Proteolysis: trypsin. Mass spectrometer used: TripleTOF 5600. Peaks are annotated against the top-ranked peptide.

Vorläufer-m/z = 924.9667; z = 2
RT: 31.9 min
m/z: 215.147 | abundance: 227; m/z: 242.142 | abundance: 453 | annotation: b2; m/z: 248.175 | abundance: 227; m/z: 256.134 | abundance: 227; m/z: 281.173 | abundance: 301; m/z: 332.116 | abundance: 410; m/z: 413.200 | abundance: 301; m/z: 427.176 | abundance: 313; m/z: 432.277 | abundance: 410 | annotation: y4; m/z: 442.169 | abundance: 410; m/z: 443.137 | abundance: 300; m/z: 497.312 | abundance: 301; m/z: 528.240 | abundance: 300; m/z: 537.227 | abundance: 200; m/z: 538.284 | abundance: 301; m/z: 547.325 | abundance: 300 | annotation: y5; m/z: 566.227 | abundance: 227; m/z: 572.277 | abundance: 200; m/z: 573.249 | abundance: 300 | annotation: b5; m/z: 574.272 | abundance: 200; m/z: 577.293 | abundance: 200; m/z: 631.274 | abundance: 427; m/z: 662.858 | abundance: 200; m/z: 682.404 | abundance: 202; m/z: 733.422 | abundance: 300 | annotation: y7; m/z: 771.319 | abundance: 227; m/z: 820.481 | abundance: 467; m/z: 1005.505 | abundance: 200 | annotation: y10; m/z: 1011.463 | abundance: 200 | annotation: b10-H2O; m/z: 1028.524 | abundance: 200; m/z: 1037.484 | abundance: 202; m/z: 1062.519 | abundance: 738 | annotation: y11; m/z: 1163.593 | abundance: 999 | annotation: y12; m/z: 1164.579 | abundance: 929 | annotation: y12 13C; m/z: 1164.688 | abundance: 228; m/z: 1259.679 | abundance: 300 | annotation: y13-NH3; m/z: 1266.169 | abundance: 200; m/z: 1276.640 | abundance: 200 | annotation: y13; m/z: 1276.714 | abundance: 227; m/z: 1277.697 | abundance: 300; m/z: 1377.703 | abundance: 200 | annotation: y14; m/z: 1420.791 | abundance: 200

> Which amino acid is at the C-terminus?
Lysine, i.e. K.

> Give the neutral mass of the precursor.
1847.919 Da, the result of (m/z minus 1.00728) times 2.

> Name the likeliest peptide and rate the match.
IQDDTLTGNASSVDIATK - 99%

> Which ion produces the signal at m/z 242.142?
The peak at m/z 242.142 belongs to b2, i.e. the first 2 residues (IQ), charge 1+.

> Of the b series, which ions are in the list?
b2 and b5.

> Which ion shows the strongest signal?
The peak at m/z 1163.593 belongs to y12, i.e. the last 12 residues (TGNASSVDIATK), charge 1+.